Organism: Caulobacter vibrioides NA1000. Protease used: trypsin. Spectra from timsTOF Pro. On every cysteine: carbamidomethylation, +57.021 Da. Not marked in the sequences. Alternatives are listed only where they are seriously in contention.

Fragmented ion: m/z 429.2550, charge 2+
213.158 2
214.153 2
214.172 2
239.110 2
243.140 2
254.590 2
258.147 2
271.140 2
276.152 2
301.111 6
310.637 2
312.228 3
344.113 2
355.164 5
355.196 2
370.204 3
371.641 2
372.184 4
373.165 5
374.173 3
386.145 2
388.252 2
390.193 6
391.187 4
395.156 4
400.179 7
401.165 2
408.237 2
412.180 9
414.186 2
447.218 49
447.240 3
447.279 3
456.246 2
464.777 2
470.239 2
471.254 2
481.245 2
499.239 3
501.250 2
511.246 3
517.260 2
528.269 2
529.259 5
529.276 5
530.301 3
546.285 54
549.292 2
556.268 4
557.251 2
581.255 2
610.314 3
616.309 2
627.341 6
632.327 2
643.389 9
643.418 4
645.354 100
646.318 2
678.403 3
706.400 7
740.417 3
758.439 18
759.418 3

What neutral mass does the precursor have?
The value is 856.495 Da, the product of (m/z − 1.00728) and 2.

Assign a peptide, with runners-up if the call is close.
VIVVGNEK - high, 99%

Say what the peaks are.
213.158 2 b2
214.153 2 ?
214.172 2 ?
239.110 2 ?
243.140 2 ?
254.590 2 ?
258.147 2 y2-H2O
271.140 2 internal VGN
276.152 2 y2
301.111 6 internal GNE
310.637 2 ?
312.228 3 b3
344.113 2 ?
355.164 5 ?
355.196 2 ?
370.204 3 internal VVGN
371.641 2 ?
372.184 4 y3-H2O
373.165 5 y3-NH3
374.173 3 ?
386.145 2 ?
388.252 2 ?
390.193 6 y3
391.187 4 ?
395.156 4 ?
400.179 7 internal VGNE
401.165 2 ?
408.237 2 ?
412.180 9 ?
414.186 2 ?
447.218 49 y4
447.240 3 ?
447.279 3 ?
456.246 2 ?
464.777 2 ?
470.239 2 ?
471.254 2 ?
481.245 2 ?
499.239 3 ?
501.250 2 ?
511.246 3 ?
517.260 2 ?
528.269 2 y5-H2O
529.259 5 y5-NH3
529.276 5 ?
530.301 3 ?
546.285 54 y5
549.292 2 ?
556.268 4 ?
557.251 2 ?
581.255 2 ?
610.314 3 ?
616.309 2 ?
627.341 6 y6-H2O
632.327 2 ?
643.389 9 ?
643.418 4 ?
645.354 100 y6
646.318 2 ?
678.403 3 ?
706.400 7 ?
740.417 3 y7-H2O
758.439 18 y7
759.418 3 ?

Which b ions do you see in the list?
b2 and b3.

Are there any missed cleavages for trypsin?
Count: 0.

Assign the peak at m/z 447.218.
Ion y4 is the peak at m/z 447.218: the last 4 residues (GNEK), charge 1+.

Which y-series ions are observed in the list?
y2, y3, y4, y5, y6 and y7.